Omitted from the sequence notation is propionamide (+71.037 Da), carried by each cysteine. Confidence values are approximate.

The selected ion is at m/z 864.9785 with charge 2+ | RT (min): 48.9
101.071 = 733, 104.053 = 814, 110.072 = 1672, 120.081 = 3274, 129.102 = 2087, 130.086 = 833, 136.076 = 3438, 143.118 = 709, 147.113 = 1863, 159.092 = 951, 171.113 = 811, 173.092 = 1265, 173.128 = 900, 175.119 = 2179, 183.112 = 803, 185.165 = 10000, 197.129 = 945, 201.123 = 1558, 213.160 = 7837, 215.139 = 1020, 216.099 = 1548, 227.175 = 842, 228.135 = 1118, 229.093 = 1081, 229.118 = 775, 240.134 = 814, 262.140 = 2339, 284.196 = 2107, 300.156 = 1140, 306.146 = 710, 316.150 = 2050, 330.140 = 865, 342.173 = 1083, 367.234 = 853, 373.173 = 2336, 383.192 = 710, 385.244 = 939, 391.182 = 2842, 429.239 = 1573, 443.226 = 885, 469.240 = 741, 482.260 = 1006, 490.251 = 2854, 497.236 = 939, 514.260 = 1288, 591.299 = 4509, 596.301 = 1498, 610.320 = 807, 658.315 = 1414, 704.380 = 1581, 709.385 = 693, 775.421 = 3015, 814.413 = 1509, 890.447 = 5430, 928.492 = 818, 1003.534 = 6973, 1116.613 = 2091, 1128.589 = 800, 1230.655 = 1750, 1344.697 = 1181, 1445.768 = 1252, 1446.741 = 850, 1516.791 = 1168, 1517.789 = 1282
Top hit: LVATNNLLDALTVEDK
ID confidence: 0.99
Mods: none
Calculated monoisotopic mass: 1727.9305 Da
Error: +6.9 ppm
Bonds covered: 14 of 15
Neutral mass: 1727.942 Da
Marked peaks:
- 147.113: y1 +K
- 262.140: y2 +D
- 391.182: y3 +E
- 490.251: y4 +V
- 591.299: y5 +T
- 704.380: y6 +L
- 775.421: y7 +A
- 890.447: y8 +D
- 1003.534: y9 +L
- 1116.613: y10 +L
- 1230.655: y11 +N
- 1344.697: y12 +N
- 1516.791: y14 +AT
- 213.160: b2 +LV
- 284.196: b3 +A
- 385.244: b4 +T
- 129.102: y1-H2O
- 130.086: y1-NH3
- 373.173: y3-H2O
- 367.234: b4-H2O
- 482.260: b5-NH3
- 596.301: b6-NH3
- 709.385: b7-NH3
- 185.165: a2
- 143.118: internal VA-CO
- 171.113: internal VA
- 173.092: internal AT
- 173.128: internal TV-CO
- 183.112: internal TV-H2O
- 197.129: internal LT-H2O
- 201.123: internal TV
- 215.139: internal LT
- 216.099: internal TN
- 227.175: internal LL
- 228.135: internal NL
- 229.093: internal NN
- 229.118: internal LD
- 300.156: internal LDA
- 330.140: internal TNN
- 443.226: internal TNNL
- 1517.789: y14 13C

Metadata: Enzymatic digestion was performed using trypsin. The instrument in this experiment was Q Exactive.